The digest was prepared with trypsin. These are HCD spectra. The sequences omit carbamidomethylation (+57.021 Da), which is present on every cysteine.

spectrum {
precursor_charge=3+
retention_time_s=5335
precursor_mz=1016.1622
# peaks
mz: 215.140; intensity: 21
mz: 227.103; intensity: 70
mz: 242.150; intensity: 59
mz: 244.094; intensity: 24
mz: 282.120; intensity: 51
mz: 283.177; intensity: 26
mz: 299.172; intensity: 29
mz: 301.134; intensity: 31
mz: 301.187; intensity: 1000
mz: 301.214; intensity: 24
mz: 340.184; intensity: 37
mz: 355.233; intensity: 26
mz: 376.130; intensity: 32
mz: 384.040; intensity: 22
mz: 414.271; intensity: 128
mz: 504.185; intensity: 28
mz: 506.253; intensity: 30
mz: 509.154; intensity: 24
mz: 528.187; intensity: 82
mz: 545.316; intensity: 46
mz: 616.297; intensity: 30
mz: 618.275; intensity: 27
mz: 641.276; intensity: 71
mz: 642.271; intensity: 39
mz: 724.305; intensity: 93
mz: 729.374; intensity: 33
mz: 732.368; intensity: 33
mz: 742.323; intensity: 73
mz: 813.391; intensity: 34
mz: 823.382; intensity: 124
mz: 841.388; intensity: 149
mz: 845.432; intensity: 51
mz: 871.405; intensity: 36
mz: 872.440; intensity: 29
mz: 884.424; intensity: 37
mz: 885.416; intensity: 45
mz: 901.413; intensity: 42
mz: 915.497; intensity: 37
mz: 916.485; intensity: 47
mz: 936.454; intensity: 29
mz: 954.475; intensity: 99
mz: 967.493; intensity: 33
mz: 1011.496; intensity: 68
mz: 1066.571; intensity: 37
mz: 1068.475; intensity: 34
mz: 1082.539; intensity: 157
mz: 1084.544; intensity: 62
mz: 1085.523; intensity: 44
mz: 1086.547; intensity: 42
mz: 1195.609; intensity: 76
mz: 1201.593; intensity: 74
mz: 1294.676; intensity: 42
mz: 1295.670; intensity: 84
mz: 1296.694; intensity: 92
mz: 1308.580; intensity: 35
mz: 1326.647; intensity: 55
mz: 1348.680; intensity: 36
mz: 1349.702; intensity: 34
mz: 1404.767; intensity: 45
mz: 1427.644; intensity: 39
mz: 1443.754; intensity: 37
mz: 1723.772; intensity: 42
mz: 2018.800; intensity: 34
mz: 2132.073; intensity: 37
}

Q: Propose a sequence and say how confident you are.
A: GSHMDITVLGALQCSQFGDLANWMIPGK
Confidence in the match: near certain
Competing matches: none found

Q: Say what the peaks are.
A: IT internal = 215.140, LQ internal = 242.150, b3 = 282.120, y3-H2O = 283.177, LAN internal = 299.172, y3 = 301.187, LGAL internal = 355.233, QCS internal = 376.130, y4 = 414.271, QCSQ internal = 504.185, b10(2+) = 506.253, b5 = 528.187, y5 = 545.316, b6 = 641.276, b7-H2O = 724.305, b7 = 742.323, a8 = 813.391, b8-H2O = 823.382, b8 = 841.388, y7 = 845.432, y8 = 916.485, b9-H2O = 936.454, b9 = 954.475, b10 = 1011.496, b11 = 1082.539, b12 = 1195.609, y11 = 1201.593, b24-NH3(2+) = 1308.580, y12 = 1348.680, y15 = 1723.772

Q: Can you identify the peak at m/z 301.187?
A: Ion: y3. m/z: 301.187. Corresponds to the last 3 residues (PGK), charge 1+.